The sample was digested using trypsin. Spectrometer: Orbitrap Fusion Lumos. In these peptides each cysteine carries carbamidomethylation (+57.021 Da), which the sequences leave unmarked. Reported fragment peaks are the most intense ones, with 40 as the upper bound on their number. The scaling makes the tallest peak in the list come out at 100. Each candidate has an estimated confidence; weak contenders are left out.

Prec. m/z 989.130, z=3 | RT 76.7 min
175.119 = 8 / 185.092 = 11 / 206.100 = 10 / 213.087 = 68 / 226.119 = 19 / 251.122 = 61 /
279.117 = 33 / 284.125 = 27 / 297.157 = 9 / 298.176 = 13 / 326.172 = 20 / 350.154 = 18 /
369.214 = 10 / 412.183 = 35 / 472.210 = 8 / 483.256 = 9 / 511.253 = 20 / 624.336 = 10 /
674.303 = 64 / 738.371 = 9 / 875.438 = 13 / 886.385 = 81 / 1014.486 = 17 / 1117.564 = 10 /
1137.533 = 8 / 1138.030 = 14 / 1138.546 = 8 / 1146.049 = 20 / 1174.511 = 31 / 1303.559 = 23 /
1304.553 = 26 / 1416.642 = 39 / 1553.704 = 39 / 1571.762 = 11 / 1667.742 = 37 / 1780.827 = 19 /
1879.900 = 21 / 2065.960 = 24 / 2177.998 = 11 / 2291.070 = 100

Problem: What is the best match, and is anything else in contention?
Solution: MFAPDIPQADVINHLECKPDTTHCR (prob. 0.99)

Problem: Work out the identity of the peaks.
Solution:
y19 2291.070
y7 886.385
internal PD 213.087
y5 674.303
a2 251.122
y12 1553.704
y11 1416.642
y13 1667.742
internal PQAD 412.183
b2 279.117
y9 1174.511
internal APD 284.125
y10 13C 1304.553
y17 2065.960
y10 1303.559
y15 1879.900
internal PDI 326.172
y19²⁺ 1146.049
internal PQADV 511.253
y14 1780.827
internal PQ 226.119
b3 350.154
y8 1014.486
b20-NH3²⁺ 1138.030
internal PD-CO 185.092
internal PQADVI 624.336
internal PQA 297.157
y3 472.210
b20-H2O²⁺ 1137.533
y1 175.119

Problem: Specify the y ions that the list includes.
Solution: y1, y3, y5, y7, y8, y9, y10, y11, y12, y13, y14, y15, y17 and y19.

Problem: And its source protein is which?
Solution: Uncharacterized protein (g.25157, A0A1B6EMT4, Cuerna arida), residues 65 to 89.